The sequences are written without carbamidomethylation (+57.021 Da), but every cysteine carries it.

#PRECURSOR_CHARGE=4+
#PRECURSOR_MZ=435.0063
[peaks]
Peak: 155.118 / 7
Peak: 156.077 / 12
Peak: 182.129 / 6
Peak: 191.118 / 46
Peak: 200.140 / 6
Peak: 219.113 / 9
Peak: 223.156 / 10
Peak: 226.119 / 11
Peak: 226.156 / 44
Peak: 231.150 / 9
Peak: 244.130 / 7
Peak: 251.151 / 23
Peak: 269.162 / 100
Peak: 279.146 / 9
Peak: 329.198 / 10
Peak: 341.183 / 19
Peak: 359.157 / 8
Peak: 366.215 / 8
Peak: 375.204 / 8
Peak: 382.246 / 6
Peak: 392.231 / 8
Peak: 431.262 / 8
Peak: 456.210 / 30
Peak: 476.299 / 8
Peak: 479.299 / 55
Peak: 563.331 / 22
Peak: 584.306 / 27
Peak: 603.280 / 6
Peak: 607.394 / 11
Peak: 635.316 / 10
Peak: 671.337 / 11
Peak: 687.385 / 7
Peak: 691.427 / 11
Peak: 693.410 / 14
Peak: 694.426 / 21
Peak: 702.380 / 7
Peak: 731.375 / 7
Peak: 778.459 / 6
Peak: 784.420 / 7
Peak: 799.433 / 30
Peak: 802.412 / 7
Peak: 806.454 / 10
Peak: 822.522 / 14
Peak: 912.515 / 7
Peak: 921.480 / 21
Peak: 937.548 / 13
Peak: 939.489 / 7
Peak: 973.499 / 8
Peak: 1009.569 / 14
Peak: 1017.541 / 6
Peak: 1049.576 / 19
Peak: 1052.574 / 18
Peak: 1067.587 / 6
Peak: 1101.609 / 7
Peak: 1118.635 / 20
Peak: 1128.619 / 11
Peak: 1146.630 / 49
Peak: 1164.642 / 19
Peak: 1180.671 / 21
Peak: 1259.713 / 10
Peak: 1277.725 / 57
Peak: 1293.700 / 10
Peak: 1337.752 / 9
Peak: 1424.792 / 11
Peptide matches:
  IKAFPKDDKSKPIHL (prob. 0.99)
Mods: none
Theoretical neutral mass: 1735.9985 Da
Error: -1.4 ppm
Bond coverage: 11 of 14
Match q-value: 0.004
Measured neutral mass: 1735.996 Da
Stretches of unproven order: I1-A3, H14-L15
Marked peaks:
269.16  y_2
382.25  y_3
479.30  y_4
607.39  y_5
694.43  y_6
822.52  y_7
937.55  y_8
1052.57  y_9
1180.67  y_10
1277.73  y_11
1424.79  y_12
251.15  y_2-H2O
1259.71  y_11-H2O
1337.75  b_12-H2O
341.18  int. PKD
359.16  int. KDD
456.21  int. PKDD
476.30  int. KPIH
584.31  int. PKDDK
671.34  int. PKDDKS

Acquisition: The biological source of the sample is Caenorhabditis elegans. The sample: strain: syp-4::ha(ie29); gfp::cosa-1(meIs8); genotype: HA-tagged SYP-4, GFP-tagged COSA-1; material: meiotic nuclei from germline; time: young adult (48 hours after L1); medium: peptone-enriched nematode growth medium with E. coli OP50; treatment: bait: anti-HA antibody (SYP-4::HA); extract: anti-HA immunoprecipitation, in-gel digestion. The peptides result from digestion with chymotrypsin.